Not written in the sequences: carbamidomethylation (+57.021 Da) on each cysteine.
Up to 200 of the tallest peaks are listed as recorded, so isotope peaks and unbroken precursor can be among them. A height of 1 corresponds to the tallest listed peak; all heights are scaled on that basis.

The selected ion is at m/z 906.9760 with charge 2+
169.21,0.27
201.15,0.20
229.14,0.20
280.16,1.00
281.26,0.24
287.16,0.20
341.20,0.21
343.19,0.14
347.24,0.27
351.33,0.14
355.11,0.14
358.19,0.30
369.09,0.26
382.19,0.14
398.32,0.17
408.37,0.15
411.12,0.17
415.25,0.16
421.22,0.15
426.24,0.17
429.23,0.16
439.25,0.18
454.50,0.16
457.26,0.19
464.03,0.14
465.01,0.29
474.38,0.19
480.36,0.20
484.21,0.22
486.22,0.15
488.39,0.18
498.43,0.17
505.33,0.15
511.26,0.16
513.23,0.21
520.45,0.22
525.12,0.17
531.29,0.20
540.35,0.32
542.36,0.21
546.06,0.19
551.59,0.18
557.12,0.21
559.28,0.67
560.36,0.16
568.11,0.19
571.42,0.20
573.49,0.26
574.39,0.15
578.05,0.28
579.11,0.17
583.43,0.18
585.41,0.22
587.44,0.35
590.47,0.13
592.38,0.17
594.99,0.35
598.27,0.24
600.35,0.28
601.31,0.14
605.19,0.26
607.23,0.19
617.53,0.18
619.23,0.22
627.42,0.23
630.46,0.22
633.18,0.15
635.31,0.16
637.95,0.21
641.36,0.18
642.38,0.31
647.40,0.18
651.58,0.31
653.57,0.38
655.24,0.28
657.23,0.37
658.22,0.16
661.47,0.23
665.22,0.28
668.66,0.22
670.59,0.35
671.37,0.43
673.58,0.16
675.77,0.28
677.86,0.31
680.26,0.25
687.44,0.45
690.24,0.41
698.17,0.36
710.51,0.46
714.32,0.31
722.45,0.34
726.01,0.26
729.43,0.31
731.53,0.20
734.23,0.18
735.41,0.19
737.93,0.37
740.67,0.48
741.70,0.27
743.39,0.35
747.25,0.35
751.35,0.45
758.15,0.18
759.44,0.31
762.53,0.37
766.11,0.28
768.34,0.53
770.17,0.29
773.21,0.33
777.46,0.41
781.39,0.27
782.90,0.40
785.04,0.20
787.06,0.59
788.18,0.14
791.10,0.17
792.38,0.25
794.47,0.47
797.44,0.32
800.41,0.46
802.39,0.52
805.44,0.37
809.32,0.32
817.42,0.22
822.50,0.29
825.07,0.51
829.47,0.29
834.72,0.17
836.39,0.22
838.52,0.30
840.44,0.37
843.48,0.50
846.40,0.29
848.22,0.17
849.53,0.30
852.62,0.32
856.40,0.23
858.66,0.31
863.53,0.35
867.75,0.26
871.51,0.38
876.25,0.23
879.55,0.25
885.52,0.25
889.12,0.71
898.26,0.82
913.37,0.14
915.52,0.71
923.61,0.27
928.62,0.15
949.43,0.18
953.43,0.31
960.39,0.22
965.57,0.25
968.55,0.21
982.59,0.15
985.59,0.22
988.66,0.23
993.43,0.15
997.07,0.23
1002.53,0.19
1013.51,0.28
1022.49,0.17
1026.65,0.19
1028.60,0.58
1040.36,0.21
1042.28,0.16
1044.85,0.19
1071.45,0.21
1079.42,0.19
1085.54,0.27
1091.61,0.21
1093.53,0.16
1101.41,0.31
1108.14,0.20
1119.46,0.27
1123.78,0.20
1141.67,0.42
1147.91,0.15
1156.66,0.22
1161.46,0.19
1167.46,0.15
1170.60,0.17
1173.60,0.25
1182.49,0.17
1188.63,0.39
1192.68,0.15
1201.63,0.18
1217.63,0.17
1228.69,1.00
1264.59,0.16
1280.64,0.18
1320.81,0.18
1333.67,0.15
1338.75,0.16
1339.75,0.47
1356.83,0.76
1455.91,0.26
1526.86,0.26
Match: ASQAVQSLLDLQPDTAR [secure]
Mods: none; Calculated mass: 1811.9377 Da; Explained intensity: 17%; Backbone bonds with an ion: 12 of 16; Observed mass: 1811.937 Da
Ion assignments: 287.16: b3, 341.20: b4-NH3, 347.24: y3, 358.19: b4, 429.23: a5, 439.25: b5-H2O, 457.26: b5, 559.28: y5, 560.36: y5 M+1, 585.41: b6, 687.44: y6, 800.41: y7, 871.51: y16(2+), 898.26: precursor-H2O(2+), 915.52: y8, 1013.51: b10, 1028.60: y9, 1141.67: y10, 1228.69: y11, 1333.67: b13-H2O, 1356.83: y12, 1455.91: y13, 1526.86: y14

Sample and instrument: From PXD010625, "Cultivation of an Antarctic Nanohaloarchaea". Conditions of this sample: run type: fraction series; organism: Candidatus Nanohaloarchaeum antarcticus with Halorubrum lacusprofundi (enrichment co-culture); material: cells (whole cell protein extract); extract: SDS-PAGE gel slice, in-gel trypsin digest; fraction: gel slice 175-315 kDa. Proteolytic enzyme: trypsin. Which instrument? Orbitrap Fusion Lumos. The fragment scans are low resolution (about ±0.5 m/z).